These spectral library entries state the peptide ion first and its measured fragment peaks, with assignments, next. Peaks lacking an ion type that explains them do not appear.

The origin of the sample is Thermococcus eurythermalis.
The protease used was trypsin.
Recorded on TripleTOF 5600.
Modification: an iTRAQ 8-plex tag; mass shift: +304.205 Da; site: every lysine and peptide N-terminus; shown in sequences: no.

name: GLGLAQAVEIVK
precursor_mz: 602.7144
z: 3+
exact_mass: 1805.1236
mz: [362.230, 447.327, 451.322, 475.322, 532.336, 550.383, 645.421, 663.458, 716.466, 792.512, 816.528, 844.521, 891.595, 915.585, 1014.629, 1143.639]
h: [25, 7, 33, 22, 100, 52, 9, 17, 40, 26, 7, 26, 7, 15, 11, 10]
label: ["b1+", "a2+", "y1+", "b2+", "b3+", "y2+", "b4+", "y3+", "b5+", "y4+", "a6+", "b6+", "y5+", "b7+", "b8+", "b9+"]
Match probability: 0.99

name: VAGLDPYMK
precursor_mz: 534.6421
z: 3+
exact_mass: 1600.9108
mz: [136.075, 305.213, 376.287, 404.268, 451.314, 475.319, 532.346, 582.355, 645.417, 745.423, 760.447, 842.475, 843.468]
h: [58, 65, 49, 100, 100, 35, 23, 71, 45, 55, 58, 32, 9]
label: ["imm(Y)", "cleaved tag", "a1+", "b1+", "y1+", "b2+", "b3+", "y2+", "b4+", "y3+", "b5+", "y4+", "y4+ iso1"]
Match probability: 0.99

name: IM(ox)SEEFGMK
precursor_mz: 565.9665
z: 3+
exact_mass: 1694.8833
mz: [102.055, 104.053, 189.086, 199.072, 217.062, 217.082, 235.075, 241.080, 259.095, 283.168, 305.211, 328.115, 346.125, 390.298, 418.294, 451.317, 501.331, 582.358, 588.363, 634.345, 639.378, 640.371, 652.362, 717.409, 753.414, 763.398, 781.399, 846.448, 882.442, 910.443, 1114.546]
h: [5, 5, 5, 6, 5, 9, 4, 6, 6, 5, 24, 4, 5, 15, 100, 64, 16, 16, 3, 9, 34, 4, 13, 12, 4, 5, 15, 16, 5, 31, 7]
label: ["imm(E)", "imm(M)", "internal SE-CO", "internal SE-H2O", "internal M(ox)S-H2O", "internal SE", "internal M(ox)S", "internal EE-H2O", "internal EE", "y2-NH3++", "cleaved tag", "internal SEE-H2O", "internal SEE", "a1+", "b1+", "y1+", "b2-CH4SO+", "y2+", "b3-CH4SO+", "b3-H2O+", "y3+", "y3+ iso1", "b3+", "b4-CH4SO+", "a4+", "b4-H2O+", "b4+", "b5-CH4SO+", "a5+", "b5+", "b7+"]
Match probability: 0.99